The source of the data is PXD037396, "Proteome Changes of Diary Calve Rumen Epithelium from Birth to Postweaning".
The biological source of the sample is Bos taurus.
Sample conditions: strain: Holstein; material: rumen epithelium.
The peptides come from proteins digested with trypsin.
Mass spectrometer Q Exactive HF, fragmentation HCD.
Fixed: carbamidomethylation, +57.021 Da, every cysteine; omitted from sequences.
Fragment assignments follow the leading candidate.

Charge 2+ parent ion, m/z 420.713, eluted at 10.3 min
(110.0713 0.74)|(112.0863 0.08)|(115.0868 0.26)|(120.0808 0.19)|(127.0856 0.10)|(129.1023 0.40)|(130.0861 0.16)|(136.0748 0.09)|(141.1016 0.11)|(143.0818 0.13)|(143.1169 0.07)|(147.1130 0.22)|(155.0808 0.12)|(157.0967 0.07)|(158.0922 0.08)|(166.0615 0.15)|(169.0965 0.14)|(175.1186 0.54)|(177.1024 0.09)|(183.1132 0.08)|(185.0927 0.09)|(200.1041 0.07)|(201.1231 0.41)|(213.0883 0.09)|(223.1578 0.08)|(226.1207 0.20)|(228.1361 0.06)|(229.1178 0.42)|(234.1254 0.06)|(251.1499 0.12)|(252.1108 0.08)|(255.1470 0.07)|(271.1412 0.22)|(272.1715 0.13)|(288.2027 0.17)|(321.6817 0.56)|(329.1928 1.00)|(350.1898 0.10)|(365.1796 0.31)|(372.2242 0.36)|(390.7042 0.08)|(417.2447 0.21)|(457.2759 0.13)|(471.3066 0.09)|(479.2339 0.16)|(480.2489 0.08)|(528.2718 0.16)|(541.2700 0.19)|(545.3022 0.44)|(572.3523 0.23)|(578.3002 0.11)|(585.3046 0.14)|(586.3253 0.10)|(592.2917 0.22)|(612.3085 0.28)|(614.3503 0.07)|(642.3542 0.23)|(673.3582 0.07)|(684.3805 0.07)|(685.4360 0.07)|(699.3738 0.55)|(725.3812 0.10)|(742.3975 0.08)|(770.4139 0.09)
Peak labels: 112.0863 (immonium R-NH3); 158.0922 (y1-NH3); 175.1186 (y1); 201.1231 (a2); 229.1178 (b2); 271.1412 (y5^2+); 329.1928 (y3); 541.2700 (y5); 612.3085 (y6)
Peptide: VEAPDPGR
How sure: fairly confident, 95%
Modifications: none; Molecular formula: C35H57N11O13; Theoretical neutral mass: 839.4137 Da; Bonds covered: 4 of 7; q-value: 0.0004; Residues whose order the peaks leave open: V1-E2, P4-D5, P6-G7
Likely interfering peptide: AAGPQEIR (2+, m/z 421.23): 143.0818 (b2); 200.1041 (b3); 288.2027 (y2); 417.2447 (y3); 545.3022 (y4); 642.3542 (y5); 699.3738 (y6); 770.4139 (y7)